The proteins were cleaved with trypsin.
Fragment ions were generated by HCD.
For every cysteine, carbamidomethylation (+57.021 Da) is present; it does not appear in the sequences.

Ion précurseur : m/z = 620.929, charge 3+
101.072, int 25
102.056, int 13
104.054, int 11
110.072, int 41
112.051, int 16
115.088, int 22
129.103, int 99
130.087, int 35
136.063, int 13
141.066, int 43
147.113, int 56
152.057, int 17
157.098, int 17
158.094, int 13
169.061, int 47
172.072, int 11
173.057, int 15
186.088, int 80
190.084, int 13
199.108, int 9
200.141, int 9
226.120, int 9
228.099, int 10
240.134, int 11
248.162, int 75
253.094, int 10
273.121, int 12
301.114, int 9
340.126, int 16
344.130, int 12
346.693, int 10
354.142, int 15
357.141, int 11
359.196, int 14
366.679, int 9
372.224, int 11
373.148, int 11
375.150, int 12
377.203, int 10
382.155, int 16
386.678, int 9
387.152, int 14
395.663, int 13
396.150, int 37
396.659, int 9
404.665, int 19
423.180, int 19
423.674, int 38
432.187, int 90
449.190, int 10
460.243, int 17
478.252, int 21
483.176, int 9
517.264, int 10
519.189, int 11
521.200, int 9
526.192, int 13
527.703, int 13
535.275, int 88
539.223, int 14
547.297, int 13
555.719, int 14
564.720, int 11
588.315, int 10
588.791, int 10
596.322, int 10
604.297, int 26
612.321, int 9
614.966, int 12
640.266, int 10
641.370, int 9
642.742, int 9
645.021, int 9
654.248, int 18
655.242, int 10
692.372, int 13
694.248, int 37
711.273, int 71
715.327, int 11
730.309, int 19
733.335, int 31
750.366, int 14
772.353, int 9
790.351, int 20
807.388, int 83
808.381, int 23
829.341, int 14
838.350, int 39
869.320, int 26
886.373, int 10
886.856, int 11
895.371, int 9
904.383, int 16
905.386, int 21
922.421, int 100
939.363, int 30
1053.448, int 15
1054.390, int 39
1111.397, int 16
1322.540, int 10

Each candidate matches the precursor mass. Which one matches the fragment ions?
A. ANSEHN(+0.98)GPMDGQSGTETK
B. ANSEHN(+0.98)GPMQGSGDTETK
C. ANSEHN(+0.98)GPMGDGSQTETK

A - ANSEHN(+0.98)GPMDGQSGTETK. Count the b and y ions that match: 21 for A, 17 for B and 19 for C.

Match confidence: 99%
Peaks accounted for: 101.072 (imm(Q)), 102.056 (imm(E)), 104.054 (imm(M)), 110.072 (imm(H)), 129.103 (y1-H2O), 130.087 (y1-NH3), 147.113 (y1), 158.094 (a2), 169.061 (b2-NH3), 173.057 (int. N(+0.98)G), 186.088 (b2), 248.162 (y2), 253.094 (int. HN(+0.98)), 273.121 (b3), 301.114 (int. DGQ), 344.130 (int. PMD), 354.142 (int. SEH), 359.196 (y3-H2O), 366.679 (y7-H2O 2+), 375.150 (int. SGTE), 377.203 (y3), 395.663 (b8-H2O 2+), 396.150 (b8-NH3 2+), 404.665 (b8 2+), 460.243 (y4-H2O), 478.252 (y4), 517.264 (y5-H2O), 519.189 (b10-NH3 2+), 527.703 (b10 2+), 535.275 (y5), 539.223 (b5), 604.297 (y6-H2O), 654.248 (b6), 655.242 (b13-NH3 2+), 694.248 (b7-NH3), 711.273 (b7), 730.309 (y14 2+), 733.335 (y7-NH3), 750.366 (y7), 807.388 (y8), 829.341 (y16-H2O 2+), 838.350 (y16 2+), 886.373 (y17-H2O 2+), 886.856 (y17-NH3 2+), 895.371 (y17 2+), 905.386 (y9-NH3), 922.421 (y9), 939.363 (b9), 1053.448 (y10), 1054.390 (b10)